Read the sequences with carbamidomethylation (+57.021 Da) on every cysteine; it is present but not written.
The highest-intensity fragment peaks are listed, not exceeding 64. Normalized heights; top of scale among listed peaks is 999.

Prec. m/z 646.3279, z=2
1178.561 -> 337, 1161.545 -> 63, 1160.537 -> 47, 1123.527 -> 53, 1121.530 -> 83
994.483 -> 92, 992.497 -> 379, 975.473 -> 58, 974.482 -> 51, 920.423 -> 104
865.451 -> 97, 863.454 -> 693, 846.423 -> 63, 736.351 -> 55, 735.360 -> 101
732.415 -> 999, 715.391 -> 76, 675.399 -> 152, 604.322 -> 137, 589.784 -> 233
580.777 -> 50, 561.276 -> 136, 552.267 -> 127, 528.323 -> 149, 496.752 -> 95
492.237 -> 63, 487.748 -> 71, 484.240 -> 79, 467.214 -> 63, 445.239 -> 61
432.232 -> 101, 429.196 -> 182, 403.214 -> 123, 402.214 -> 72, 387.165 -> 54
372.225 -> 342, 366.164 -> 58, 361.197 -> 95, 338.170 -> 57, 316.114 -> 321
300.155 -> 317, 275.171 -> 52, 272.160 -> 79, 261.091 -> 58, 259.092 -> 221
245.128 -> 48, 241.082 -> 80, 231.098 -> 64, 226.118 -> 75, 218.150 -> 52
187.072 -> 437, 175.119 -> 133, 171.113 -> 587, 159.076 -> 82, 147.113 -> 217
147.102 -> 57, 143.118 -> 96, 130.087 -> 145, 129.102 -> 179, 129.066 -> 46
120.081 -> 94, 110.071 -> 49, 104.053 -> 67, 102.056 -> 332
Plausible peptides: {"LGEEMGFRPGAK": "99%"}
Modified residues: none | Elemental formula: C56H90N16O17S | Calculated monoisotopic mass: 1290.6391 Da | Precursor error: +1.7 ppm | Explained intensity: 85% | Bond coverage: 11 of 11 | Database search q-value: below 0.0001
Marked peaks:
1178.561 -> 337 [y11], 1161.545 -> 63 [y11-NH3], 1160.537 -> 47 [?], 1123.527 -> 53 [?], 1121.530 -> 83 [y10]
994.483 -> 92 [?], 992.497 -> 379 [y9], 975.473 -> 58 [y9-NH3], 974.482 -> 51 [y9-H2O], 920.423 -> 104 [b8]
865.451 -> 97 [?], 863.454 -> 693 [y8], 846.423 -> 63 [y8-NH3], 736.351 -> 55 [?], 735.360 -> 101 [?]
732.415 -> 999 [y7], 715.391 -> 76 [y7-NH3], 675.399 -> 152 [y6], 604.322 -> 137 [?], 589.784 -> 233 [y11^2+]
580.777 -> 50 [y11-H2O^2+], 561.276 -> 136 [y10^2+], 552.267 -> 127 [y10-H2O^2+], 528.323 -> 149 [y5], 496.752 -> 95 [y9^2+]
492.237 -> 63 [int(MGFR)], 487.748 -> 71 [y9-H2O^2+], 484.240 -> 79 [?], 467.214 -> 63 [?], 445.239 -> 61 [?]
432.232 -> 101 [y8^2+], 429.196 -> 182 [b4], 403.214 -> 123 [?], 402.214 -> 72 [?], 387.165 -> 54 [?]
372.225 -> 342 [y4], 366.164 -> 58 [?], 361.197 -> 95 [int(GFR)], 338.170 -> 57 [?], 316.114 -> 321 [int(GEE)]
300.155 -> 317 [b3], 275.171 -> 52 [y3], 272.160 -> 79 [a3], 261.091 -> 58 [int(EM)], 259.092 -> 221 [int(EE)]
245.128 -> 48 [?], 241.082 -> 80 [int(EE-H2O)], 231.098 -> 64 [int(EE-CO)], 226.118 -> 75 [int(PGA)], 218.150 -> 52 [y2]
187.072 -> 437 [int(GE)], 175.119 -> 133 [?], 171.113 -> 587 [b2], 159.076 -> 82 [int(GE-CO)], 147.113 -> 217 [y1]
147.102 -> 57 [?], 143.118 -> 96 [a2], 130.087 -> 145 [y1-NH3], 129.102 -> 179 [y1-H2O], 129.066 -> 46 [int(GA)]
120.081 -> 94 [imm(F)], 110.071 -> 49 [?], 104.053 -> 67 [imm(M)], 102.056 -> 332 [imm(E)]

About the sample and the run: Sample species: Chlamydomonas reinhardtii. Recorded for this sample: strain: 21gr (CC-1690, mt+); genotype: wild type; material: cilia. Proteins were digested with trypsin. Fragmentation: HCD; instrument: Q Exactive HF.